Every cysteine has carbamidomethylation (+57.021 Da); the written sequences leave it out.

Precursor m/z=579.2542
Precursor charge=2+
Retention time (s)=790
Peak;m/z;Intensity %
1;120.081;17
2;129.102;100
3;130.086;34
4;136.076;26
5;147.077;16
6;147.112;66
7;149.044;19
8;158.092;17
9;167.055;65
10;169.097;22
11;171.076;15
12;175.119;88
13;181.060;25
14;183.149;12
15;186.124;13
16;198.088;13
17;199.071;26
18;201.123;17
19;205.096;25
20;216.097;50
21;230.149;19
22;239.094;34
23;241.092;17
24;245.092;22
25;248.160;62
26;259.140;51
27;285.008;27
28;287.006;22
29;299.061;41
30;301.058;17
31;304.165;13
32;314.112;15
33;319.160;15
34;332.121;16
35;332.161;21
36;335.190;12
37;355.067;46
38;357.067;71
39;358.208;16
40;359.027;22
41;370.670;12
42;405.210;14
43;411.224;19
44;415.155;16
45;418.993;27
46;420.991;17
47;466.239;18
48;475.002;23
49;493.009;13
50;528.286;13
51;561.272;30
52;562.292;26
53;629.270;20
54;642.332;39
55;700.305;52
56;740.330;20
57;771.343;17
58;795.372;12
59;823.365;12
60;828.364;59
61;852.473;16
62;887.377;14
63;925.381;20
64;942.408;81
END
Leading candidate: SQNGAAM(+31.99)SFGR
Match confidence: fairly confident, 90%
Mods: dioxidation on M7; Molecular formula: C45H72N16O18S; Mass error: +0.6 ppm; Cleavages seen: 7 of 10; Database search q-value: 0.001; Precursor neutral mass: 1156.494 Da; Residues the ladder does not order: S1-Q2, S8-G10
Fragment assignments: y1 = 175.119, y4 = 466.239, y5 = 629.270, y6 = 700.305, y7 = 771.343, y8 = 828.364, y9 = 942.408, b2 = 216.097, y1-NH3 = 158.092, y9-NH3 = 925.381, b2-H2O = 198.088, b2-NH3 = 199.071, immonium F = 120.081

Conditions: Protease for the digest: trypsin. The peptide ions were fragmented by HCD; the mass spectrometer was Q Exactive.